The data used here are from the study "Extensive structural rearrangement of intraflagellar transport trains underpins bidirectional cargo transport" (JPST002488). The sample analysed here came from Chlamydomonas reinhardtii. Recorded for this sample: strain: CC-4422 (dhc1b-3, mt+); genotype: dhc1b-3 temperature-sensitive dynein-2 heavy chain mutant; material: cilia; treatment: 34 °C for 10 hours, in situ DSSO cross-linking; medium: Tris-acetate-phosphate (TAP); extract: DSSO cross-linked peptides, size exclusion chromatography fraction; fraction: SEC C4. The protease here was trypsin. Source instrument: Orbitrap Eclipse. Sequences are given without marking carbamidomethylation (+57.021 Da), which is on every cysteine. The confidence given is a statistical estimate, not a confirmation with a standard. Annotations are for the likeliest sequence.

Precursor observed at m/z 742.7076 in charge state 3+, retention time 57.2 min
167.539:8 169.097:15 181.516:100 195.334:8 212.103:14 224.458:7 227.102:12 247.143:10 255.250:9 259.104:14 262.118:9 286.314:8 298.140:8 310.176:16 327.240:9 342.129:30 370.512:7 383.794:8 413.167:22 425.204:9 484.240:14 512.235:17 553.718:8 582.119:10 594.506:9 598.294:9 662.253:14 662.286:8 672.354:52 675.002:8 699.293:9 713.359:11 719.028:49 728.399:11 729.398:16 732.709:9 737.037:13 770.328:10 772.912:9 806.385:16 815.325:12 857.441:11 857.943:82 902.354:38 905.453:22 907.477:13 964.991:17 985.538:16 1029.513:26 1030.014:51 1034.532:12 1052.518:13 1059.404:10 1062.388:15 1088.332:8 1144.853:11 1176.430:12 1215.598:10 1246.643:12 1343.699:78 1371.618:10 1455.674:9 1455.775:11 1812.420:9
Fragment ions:
310.176 → y2 +YK
728.399 → y6
857.441 → y7 +E
985.538 → y8 +K
1246.643 → y10 +NF
1343.699 → y11 +P
672.354 → y11^2+
857.943 → y15^2+
907.477 → y16^2+ +V
964.991 → y17^2+ +D
1029.513 → y18^2+ +E
719.028 → y19^3+ +P
169.097 → b2 +AP
298.140 → b3 +E
413.167 → b4 +D
512.235 → b5 +V
770.328 → b8 +GNS
484.240 → a5
737.037 → prec-NH3^3+
259.104 → int GNS
342.129 → int PED
1030.014 → y18^2+ M+1
Candidate: APEDVGNSIPNFKEGIFTYK
Assignment confidence: confident, 99%
Modifications: none | Elemental formula: C102H152N24O32 | Calculated monoisotopic mass: 2225.1004 Da | Error: +0.2 ppm | Explained intensity: 51% | Bond coverage: 12 of 19 | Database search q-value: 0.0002 | Protein: Uncharacterized protein (CHLRE_03g200700v5, A0A2K3DZF0) | Protein positions: 23-42 | Protein's organism: Chlamydomonas reinhardtii | Stretches of unproven order: G6-S8, N11-F12, G15-T18, Y19-K20